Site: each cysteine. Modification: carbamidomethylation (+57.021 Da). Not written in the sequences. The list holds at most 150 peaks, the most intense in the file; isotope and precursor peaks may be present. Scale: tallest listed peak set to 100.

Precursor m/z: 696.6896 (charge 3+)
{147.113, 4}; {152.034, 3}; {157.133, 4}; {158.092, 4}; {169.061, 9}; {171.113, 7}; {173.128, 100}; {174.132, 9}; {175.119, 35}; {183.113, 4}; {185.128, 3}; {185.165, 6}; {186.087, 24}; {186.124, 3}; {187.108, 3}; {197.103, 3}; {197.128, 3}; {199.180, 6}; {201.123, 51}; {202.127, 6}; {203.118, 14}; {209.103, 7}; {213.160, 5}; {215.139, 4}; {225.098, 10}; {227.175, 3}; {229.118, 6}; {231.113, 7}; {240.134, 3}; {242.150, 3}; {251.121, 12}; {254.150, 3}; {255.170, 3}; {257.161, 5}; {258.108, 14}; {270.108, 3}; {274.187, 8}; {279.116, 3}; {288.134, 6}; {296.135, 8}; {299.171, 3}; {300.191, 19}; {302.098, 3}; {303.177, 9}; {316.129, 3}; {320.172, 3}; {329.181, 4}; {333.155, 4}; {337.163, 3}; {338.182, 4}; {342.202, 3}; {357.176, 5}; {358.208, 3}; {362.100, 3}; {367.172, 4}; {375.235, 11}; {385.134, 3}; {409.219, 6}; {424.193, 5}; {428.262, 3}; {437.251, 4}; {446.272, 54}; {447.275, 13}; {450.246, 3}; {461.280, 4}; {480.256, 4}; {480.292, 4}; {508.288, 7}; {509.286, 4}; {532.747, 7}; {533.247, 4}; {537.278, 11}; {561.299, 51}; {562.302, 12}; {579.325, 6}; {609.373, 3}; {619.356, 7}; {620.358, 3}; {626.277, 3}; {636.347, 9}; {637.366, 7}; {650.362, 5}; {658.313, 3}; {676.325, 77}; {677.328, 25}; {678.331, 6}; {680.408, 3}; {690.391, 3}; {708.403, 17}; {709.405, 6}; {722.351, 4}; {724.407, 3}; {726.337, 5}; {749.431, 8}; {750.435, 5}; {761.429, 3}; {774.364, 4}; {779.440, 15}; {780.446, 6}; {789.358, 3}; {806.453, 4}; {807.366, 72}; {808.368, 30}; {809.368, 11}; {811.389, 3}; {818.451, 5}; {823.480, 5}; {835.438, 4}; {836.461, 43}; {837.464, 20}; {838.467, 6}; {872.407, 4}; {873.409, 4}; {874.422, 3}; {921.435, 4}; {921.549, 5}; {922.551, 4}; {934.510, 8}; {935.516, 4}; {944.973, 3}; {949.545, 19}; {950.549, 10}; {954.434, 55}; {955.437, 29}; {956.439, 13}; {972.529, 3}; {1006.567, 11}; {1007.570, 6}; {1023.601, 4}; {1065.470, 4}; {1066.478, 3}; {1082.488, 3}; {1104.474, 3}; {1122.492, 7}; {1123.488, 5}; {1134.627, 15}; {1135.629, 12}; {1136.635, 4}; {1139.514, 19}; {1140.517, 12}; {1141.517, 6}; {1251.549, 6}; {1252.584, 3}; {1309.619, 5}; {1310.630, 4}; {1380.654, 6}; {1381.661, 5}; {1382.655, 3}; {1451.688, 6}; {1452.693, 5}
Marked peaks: 173.128 = a2; 676.325 = y6; 807.366 = y7; 954.434 = y8; 446.272 = y4; 201.123 = b2; 561.299 = y5; 836.461 = b9; 175.119 = y1; 808.368 = y7 isotope; 955.437 = y8 isotope; 677.328 = y6 isotope; 186.087 = internal-GQ; 837.464 = b9 isotope; 949.545 = b10; 1139.514 = y10; 300.191 = b3; 708.403 = b7; 1134.627 = b12; 779.440 = b8; 447.275 = y4 isotope; 956.439 = y8 2nd isotope; 1135.629 = b12 isotope; 562.302 = y5 isotope; 251.121 = internal-FM-CO; 1140.517 = y10 isotope; 809.368 = y7 2nd isotope; 1006.567 = b11; 375.235 = y3; 950.549 = b10 isotope; 225.098 = internal-SH; 174.132 = a2 isotope; 274.187 = y2; 296.135 = internal-SHA; 532.747 = y9-H2O++; 209.103 = internal-HA; 637.366 = b6; 619.356 = b6-H2O; 1122.492 = y10-NH3; 171.113 = internal-GI; 709.405 = b7 isotope; 185.165 = internal-IV-CO; 1451.688 = y14; 1141.517 = y10 2nd isotope; 409.219 = internal-LSHA; 678.331 = y6 2nd isotope; 780.446 = b8 isotope; 202.127 = b2 isotope; 838.467 = b9 2nd isotope; 1380.654 = y13; 1007.570 = b11 isotope; 1309.619 = y12; 257.161 = y2-NH3; 818.451 = b9-H2O; 1381.661 = y13 isotope; 1452.693 = y14 isotope; 213.160 = internal-IV; 921.549 = a10; 1123.488 = y10-NH3 isotope; 158.092 = y1-NH3; 1065.470 = y9-NH3; 367.172 = internal-SHAA; 333.155 = internal-GQF; 1136.635 = b12 2nd isotope; 533.247 = y9-H2O++ isotope; 183.113 = b2-H2O; 922.551 = a10 isotope; 1310.630 = y12 isotope; 338.182 = internal-LSH; 437.251 = internal-VLSH; 279.116 = internal-FM; 358.208 = y3-NH3; 1382.655 = y13 2nd isotope; 1082.488 = y9; 299.171 = internal-IGQ; 197.103 = internal-SH-CO; 320.172 = internal-LSH-H2O; 658.313 = y6-H2O; 362.100 = internal-MDD; 242.150 = internal-AGI; 609.373 = a6; 620.358 = b6-H2O isotope; 680.408 = a7; 337.163 = internal-HAAG; 302.098 = internal-DDA; 761.429 = b8-H2O; 428.262 = y4-H2O; 1066.478 = y9-NH3 isotope; 789.358 = y7-H2O; 690.391 = b7-H2O
First choice: SIVLSHAAGIGQFMDDATVR
How sure: 0.99
Competing matches: n/a
Modifications: none
Calculated mass: 2087.0470 Da
Precursor error: -0.0 ppm
Intensity explained: 80%
Taxon: Aliivibrio salmonicida
Precursor neutral mass: 2087.047 Da
Order taken from the database: S1-I2, L4-H6

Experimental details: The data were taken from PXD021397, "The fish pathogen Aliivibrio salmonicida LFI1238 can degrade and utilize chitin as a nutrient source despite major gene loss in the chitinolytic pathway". Biological source: Aliivibrio salmonicida LFI1238. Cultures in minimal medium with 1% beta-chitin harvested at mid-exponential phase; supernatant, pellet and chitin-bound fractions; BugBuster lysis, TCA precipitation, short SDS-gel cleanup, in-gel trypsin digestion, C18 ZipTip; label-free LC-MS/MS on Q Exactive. Experimental condition: strain: LFI1238; medium: minimal medium with 1% beta-chitin as sole carbon source; time: mid-exponential phase. Cleavage enzyme: trypsin. How were the spectra acquired? On Q Exactive, using HCD.